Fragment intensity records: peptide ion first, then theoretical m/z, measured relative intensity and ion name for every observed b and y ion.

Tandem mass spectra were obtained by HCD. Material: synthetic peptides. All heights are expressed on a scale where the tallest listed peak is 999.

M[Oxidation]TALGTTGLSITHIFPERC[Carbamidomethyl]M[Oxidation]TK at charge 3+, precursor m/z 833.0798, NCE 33
147.113 (125) (y(1))
249.090 (999) (b(2))
320.127 (443) (b(3))
818.403 (67) (y(13) 2+)
903.456 (147) (y(15) 2+)
937.423 (205) (y(7))
953.979 (109) (y(16) 2+)
1004.503 (114) (y(17) 2+)
1033.014 (487) (y(18) 2+)
1084.491 (210) (y(8))
1089.556 (227) (y(19) 2+)
1125.074 (125) (y(20) 2+)
1197.575 (110) (y(9))
1435.682 (77) (y(11))

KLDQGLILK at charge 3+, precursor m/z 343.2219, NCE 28
147.113 (999) (y(1))
187.144 (70) (y(3) 2+)
242.186 (288) (b(2))
260.197 (689) (y(2))
357.213 (263) (b(3))
373.281 (451) (y(3))
486.365 (209) (y(4))
542.293 (166) (b(5))

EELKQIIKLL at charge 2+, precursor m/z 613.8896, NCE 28
132.102 (70) (y(1))
245.186 (627) (y(2))
259.092 (322) (b(2))
372.177 (83) (b(3))
373.281 (524) (y(3))
428.305 (82) (y(7) 2+)
484.847 (295) (y(8) 2+)
486.365 (138) (y(4))
491.800 (127) (b(8) 2+)
500.271 (57) (b(4))
548.342 (999) (b(9) 2+)
549.368 (82) (y(9) 2+)
599.449 (79) (y(5))
628.330 (174) (b(5))
727.508 (172) (y(6))
741.414 (478) (b(6))
854.498 (830) (b(7))
968.687 (118) (y(8))
982.593 (316) (b(8))

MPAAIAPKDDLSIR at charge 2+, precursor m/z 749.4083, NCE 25
175.119 (65) (y(1))
229.101 (84) (b(2))
300.138 (149) (b(3))
371.175 (396) (b(4))
375.235 (15) (y(3))
472.264 (53) (y(8) 2+)
484.259 (356) (b(5))
488.319 (222) (y(4))
507.783 (65) (y(9) 2+)
555.296 (402) (b(6))
564.325 (67) (y(10) 2+)
599.843 (142) (y(11) 2+)
603.346 (117) (y(5))
635.362 (120) (y(12) 2+)
683.888 (561) (y(13) 2+)
718.373 (36) (y(6))
846.468 (22) (y(7))
895.471 (34) (b(9))
943.521 (999) (y(8))
1010.498 (141) (b(10))
1014.558 (815) (y(9))
1127.642 (275) (y(10))
1198.679 (92) (y(11))
1269.716 (119) (y(12))
1323.698 (16) (b(13))
1366.769 (26) (y(13))

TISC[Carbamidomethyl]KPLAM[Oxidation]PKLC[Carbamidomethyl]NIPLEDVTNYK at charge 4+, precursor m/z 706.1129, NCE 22
147.113 (9) (y(1))
215.139 (182) (b(2))
302.171 (14) (b(3))
310.176 (15) (y(2))
424.219 (18) (y(3))
434.706 (15) (y(7) 2+)
462.202 (12) (b(4))
506.261 (8) (b(13) 3+)
509.757 (24) (b(9) 2+)
525.267 (64) (y(4))
539.774 (999) (y(9) 2+)
544.275 (158) (b(14) 3+)
581.970 (138) (b(15) 3+)
590.297 (21) (b(5))
596.316 (26) (y(10) 2+)
614.321 (61) (b(16) 3+)
624.335 (49) (y(5))
652.016 (13) (b(17) 3+)
687.349 (41) (b(6))
695.030 (17) (b(18) 3+)
733.372 (19) (b(19) 3+)
739.362 (139) (y(6))
758.888 (34) (b(13) 2+)
766.395 (67) (b(20) 3+)
800.433 (27) (b(7))
815.909 (645) (b(14) 2+)
868.405 (200) (y(7))
869.771 (212) (y(22) 3+)
871.471 (27) (b(8))
872.451 (622) (b(15) 2+)
902.469 (19) (y(15) 2+)
977.520 (33) (b(17) 2+)
981.489 (86) (y(8))
1018.506 (41) (b(9))
1078.542 (611) (y(9))
1099.555 (15) (b(19) 2+)

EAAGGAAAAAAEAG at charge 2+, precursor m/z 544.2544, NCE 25
147.076 (999) (y(2))
201.087 (642) (b(2))
272.124 (400) (b(3))
276.119 (191) (y(3))
329.146 (30) (b(4))
347.156 (115) (y(4))
418.193 (107) (y(5))
457.204 (106) (b(6))
489.230 (83) (y(6))
528.241 (222) (b(7))
560.267 (41) (y(7))
599.278 (338) (b(8))
670.315 (545) (b(9))
741.353 (860) (b(10))
812.390 (674) (b(11))
887.422 (24) (y(12))
941.432 (600) (b(12))

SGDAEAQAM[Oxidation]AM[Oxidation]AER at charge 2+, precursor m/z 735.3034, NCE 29
145.061 (121) (b(2))
175.119 (172) (y(1))
260.088 (999) (b(3))
304.162 (119) (y(2))
331.125 (604) (b(4))
375.199 (275) (y(3))
406.175 (12) (y(7) 2+)
460.167 (518) (b(5))
470.205 (39) (y(8) 2+)
505.723 (91) (y(9) 2+)
522.234 (189) (y(4))
531.205 (323) (b(6))
570.245 (33) (y(10) 2+)
593.271 (383) (y(5))
605.763 (51) (y(11) 2+)
659.263 (143) (b(7))
663.277 (5) (y(12) 2+)
691.787 (9) (y(13) 2+)
730.300 (119) (b(8))
740.307 (432) (y(6))
811.344 (920) (y(7))
877.336 (39) (b(9))
939.402 (712) (y(8))
948.373 (28) (b(10))
1010.439 (821) (y(9))
1095.408 (16) (b(11))
1139.482 (242) (y(10))
1210.519 (39) (y(11))
1325.546 (7) (y(12))

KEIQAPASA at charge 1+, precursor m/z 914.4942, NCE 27
258.145 (29) (b(2))
345.177 (277) (y(4))
371.229 (48) (b(3))
416.214 (130) (y(5))
499.287 (102) (b(4))
544.273 (63) (y(6))
570.325 (999) (b(5))
657.357 (51) (y(7))
667.377 (46) (b(6))
738.414 (178) (b(7))
825.446 (145) (b(8))